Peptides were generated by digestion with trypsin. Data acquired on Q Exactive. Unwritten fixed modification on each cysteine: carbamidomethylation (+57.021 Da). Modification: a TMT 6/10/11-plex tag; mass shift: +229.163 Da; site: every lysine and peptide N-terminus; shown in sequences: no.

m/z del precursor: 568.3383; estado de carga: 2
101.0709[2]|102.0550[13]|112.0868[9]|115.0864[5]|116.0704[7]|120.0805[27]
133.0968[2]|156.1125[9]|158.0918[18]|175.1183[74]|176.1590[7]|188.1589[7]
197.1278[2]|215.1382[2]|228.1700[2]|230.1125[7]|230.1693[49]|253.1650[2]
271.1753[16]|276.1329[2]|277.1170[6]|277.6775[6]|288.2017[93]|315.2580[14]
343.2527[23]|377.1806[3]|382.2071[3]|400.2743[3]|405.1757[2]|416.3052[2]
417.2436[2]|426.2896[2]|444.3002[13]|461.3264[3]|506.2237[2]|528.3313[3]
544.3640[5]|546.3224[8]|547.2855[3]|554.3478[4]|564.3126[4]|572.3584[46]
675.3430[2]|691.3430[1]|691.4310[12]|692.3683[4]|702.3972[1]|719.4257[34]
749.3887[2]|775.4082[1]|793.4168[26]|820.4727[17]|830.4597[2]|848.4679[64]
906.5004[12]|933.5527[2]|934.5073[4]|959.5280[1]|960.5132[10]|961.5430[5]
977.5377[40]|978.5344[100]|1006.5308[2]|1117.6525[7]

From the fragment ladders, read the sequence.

A precursor at m/z 568.3383 with charge 2+ means a neutral mass of 1134.662 Da.

y series, C-terminal end first, starting from the mass of water plus a proton (19.018):
y1 175.1183: +156.1005 = R
y2 288.2017: +113.0834 = L/I
y3 417.2436: +129.0419 = E
y4 564.3126: +147.0690 = F
y5 692.3683: +128.0557 = Q
y6 793.4168: +101.0485 = T
What is left from the last y ion to MH+: 342.25 = L/I with the terminal +229.16

The b series is read from the N-terminus and starts from a proton (1.007):
b1 343.2527: +342.2454 = L/I with the terminal +229.16
b2 444.3002: +101.0475 = T
b3 572.3584: +128.0582 = Q
b4 719.4257: +147.0673 = F
b5 848.4679: +129.0422 = E
b6 961.5430: +113.0751 = L/I
From the end of the b ladder to the whole peptide (MH+, less water): 156.12 = R

Answer: the peptide is LTQFELR, with calculated mass 1134.660 Da. Caveat: nothing in these steps tells L from I.

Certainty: 99%
Annotated peaks: 101.0709: immonium Q; 102.0550: immonium E; 112.0868: immonium R-NH3; 120.0805: immonium F; 158.0918: y1-NH3; 175.1183: y1; 230.1125: TQ internal; 230.1693: whole tag; 271.1753: y2-NH3; 276.1329: QF internal; 277.1170: FE internal; 288.2017: y2; 315.2580: a1; 343.2527: b1; 377.1806: TQF internal; 405.1757: QFE internal; 416.3052: a2; 417.2436: y3; 426.2896: b2-H2O; 444.3002: b2; 506.2237: TQFE internal; 544.3640: a3; 547.2855: y4-NH3; 554.3478: b3-H2O; 564.3126: y4; 572.3584: b3; 675.3430: y5-NH3; 691.4310: a4; 692.3683: y5; 702.3972: b4-NH3; 719.4257: b4; 775.4082: y6-H2O; 793.4168: y6; 820.4727: a5; 830.4597: b5-H2O; 848.4679: b5; 933.5527: a6; 961.5430: b6